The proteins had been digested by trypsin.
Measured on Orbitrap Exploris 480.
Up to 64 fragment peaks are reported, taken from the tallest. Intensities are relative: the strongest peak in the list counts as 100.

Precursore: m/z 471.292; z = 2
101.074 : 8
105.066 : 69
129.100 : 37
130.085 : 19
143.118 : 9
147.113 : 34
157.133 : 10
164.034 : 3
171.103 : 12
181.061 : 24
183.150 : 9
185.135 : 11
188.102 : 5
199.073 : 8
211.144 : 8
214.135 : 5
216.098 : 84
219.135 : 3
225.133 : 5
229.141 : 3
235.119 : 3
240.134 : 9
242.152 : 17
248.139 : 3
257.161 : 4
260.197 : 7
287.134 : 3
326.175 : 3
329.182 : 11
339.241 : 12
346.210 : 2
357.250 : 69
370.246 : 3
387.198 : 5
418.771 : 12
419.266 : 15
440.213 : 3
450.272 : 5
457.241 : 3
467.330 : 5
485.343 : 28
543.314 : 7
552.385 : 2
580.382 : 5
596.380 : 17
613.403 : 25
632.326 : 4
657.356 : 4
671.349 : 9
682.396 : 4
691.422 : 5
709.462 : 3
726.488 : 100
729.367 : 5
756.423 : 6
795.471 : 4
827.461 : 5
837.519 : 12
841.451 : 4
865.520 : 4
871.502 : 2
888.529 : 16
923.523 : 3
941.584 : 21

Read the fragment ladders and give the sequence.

The precursor is at m/z 471.292, its charge is 2+, and its neutral mass is 940.569 Da.

In the y series, reading runs from the C-terminus and begins at water plus a proton (19.018):
y1 147.113: +128.095 = K
y2 260.197: +113.084 = L/I
y3 357.250: +97.053 = P
y4 485.343: +128.093 = K
y5 613.403: +128.060 = Q
y6 726.488: +113.085 = L/I
Subtract the last y ion from the whole peptide (MH+): 215.09 = a gap that may be N + T, or Q + S (this step gives no order)

For the b series, read from the N-terminus and start from a proton (1.007):
b2 216.098: +215.091 = a gap that may be N + T, or Q + S (this step gives no order)
b3 329.182: +113.084 = L/I
b4 457.241: +128.059 = Q
b? 795.471: +338.230 = a stretch that the mass alone does not identify
From the last b ion to the whole peptide (MH+ - H2O): 128.10 = K

Sequence with mass gaps: [215.091]LQKPLK. Any L could be I.

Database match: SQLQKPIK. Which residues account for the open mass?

SQ accounts for the 215.091 gap (calc. 215.091).
Total: 940.571 Da calculated, 940.569 Da from the precursor.

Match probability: 99%
Annotation: 130.085 -> y1-NH3, 147.113 -> y1, 183.150 -> internal PI-CO, 188.102 -> a2, 199.073 -> b2-NH3, 211.144 -> internal PI, 216.098 -> b2, 242.152 -> internal QL, 257.161 -> internal QK, 260.197 -> y2, 329.182 -> b3, 339.241 -> y3-H2O, 357.250 -> y3, 370.246 -> internal LQK, 419.266 -> y7-NH3 2+, 440.213 -> b4-NH3, 457.241 -> b4, 485.343 -> y4, 596.380 -> y5-NH3, 613.403 -> y5, 709.462 -> y6-NH3, 726.488 -> y6, 795.471 -> b7, 837.519 -> y7-NH3, 941.584 -> prec